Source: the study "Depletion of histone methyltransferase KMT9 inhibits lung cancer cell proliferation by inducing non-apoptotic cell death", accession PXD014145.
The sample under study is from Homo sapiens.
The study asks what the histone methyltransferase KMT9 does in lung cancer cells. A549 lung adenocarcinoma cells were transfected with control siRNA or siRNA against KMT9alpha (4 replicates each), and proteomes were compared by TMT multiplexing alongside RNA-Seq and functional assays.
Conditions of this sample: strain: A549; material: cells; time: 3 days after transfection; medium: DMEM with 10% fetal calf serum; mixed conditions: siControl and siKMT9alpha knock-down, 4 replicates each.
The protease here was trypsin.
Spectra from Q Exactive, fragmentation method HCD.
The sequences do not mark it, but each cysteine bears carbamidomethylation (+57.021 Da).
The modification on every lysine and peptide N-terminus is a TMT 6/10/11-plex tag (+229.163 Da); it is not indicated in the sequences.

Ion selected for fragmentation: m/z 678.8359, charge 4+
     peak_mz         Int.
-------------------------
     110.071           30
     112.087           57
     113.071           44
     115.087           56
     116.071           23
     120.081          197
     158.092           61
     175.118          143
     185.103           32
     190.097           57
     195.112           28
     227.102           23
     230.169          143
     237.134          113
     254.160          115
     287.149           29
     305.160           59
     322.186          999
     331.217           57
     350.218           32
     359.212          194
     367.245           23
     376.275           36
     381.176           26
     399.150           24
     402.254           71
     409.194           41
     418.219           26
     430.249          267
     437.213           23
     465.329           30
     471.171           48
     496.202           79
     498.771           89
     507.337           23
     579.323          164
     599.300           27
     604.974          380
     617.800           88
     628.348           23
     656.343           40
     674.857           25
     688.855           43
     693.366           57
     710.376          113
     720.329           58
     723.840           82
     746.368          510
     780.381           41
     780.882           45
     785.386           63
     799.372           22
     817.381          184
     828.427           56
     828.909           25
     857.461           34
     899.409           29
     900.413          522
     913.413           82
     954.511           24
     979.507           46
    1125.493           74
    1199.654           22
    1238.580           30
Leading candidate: EAPEEDPRLPDNFRPPGEDFR - very strong, 99%
Calculated mass: 2711.3142 Da
Precursor error: +0.1 ppm
Explained intensity: 72%
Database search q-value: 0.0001
Species: Homo sapiens
Neutral mass: 2711.314 Da
Residues the ladder does not order: P3-E4, P7-R8, P10-D11, N12-R14, P16-E18
Peak labels:
y1: 175.12
y2: 322.19
y3: 437.21
y6: 720.33
y7: 817.38
y7^2: 409.19
y10^2: 617.80
y12^2: 723.84
y13^2: 780.38
y15^3: 604.97
b1: 359.21
b2: 430.25
b4: 656.34
b5: 785.39
b6: 900.41
y1-17: 158.09
y2-17: 305.16
y7-18: 799.37
a1: 331.22
a2: 402.25
a4: 628.35
int PP: 195.11
int PE: 227.10
int PR: 254.16
int PRL: 367.25
int PPGE: 381.18
int PGED: 399.15
int NFR: 418.22
int PEED: 471.17
int PPGED: 496.20
int PRLPD: 579.32
int PRLPDN: 693.37
immonium R-17: 112.09
immonium F: 120.08
tag ion: 230.17
y13^2 isotope: 780.88